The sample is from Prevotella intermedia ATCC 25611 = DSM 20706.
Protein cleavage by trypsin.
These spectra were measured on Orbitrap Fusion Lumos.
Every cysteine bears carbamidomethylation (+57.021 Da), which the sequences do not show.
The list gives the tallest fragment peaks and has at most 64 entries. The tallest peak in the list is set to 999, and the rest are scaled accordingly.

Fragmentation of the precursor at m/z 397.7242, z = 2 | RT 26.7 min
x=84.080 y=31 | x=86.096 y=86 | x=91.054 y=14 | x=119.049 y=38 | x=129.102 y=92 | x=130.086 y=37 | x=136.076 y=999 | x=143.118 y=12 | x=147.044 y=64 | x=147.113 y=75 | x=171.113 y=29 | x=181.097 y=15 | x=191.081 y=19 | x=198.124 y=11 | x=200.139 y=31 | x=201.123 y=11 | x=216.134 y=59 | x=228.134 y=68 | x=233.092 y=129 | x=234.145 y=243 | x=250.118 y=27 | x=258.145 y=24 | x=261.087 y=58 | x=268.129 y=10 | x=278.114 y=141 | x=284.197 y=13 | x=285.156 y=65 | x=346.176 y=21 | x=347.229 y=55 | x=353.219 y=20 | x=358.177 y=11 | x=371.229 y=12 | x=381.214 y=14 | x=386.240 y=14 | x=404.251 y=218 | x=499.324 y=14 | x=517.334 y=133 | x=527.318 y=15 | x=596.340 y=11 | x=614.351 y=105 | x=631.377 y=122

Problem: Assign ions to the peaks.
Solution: 147.113 is y1+ +K, 234.145 is y2+ +S, 347.229 is y3+ +L, 404.251 is y4+ +G, 517.334 is y5+ +I, 631.377 is y6+ +N, 278.114 is b2+ +YN, 129.102 is y1-H2O+, 130.086 is y1-NH3+, 216.134 is y2-H2O+, 386.240 is y4-H2O+, 499.324 is y5-H2O+, 614.351 is y6-NH3+, 261.087 is b2-NH3+, 250.118 is a2+, 143.118 is internal-IG-CO, 171.113 is internal-IG, 200.139 is internal-NI-CO, 201.123 is internal-LS, 228.134 is internal-NI, 258.145 is internal-GLS, 284.197 is internal-IGL, 285.156 is internal-NIG, 371.229 is internal-IGLS, 84.080 is imm K-NH3, 86.096 is imm L/I, 136.076 is imm Y

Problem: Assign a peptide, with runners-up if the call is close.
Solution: YNIGLSK (near certain)

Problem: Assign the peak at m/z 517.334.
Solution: The peak at m/z 517.334 belongs to y5+, i.e. the last 5 residues (IGLSK), charge 1+.

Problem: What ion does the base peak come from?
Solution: It is imm Y at m/z 136.076: the immonium ion of tyrosine.

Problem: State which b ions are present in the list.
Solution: b2.

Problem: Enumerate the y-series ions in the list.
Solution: y1, y2, y3, y4, y5 and y6.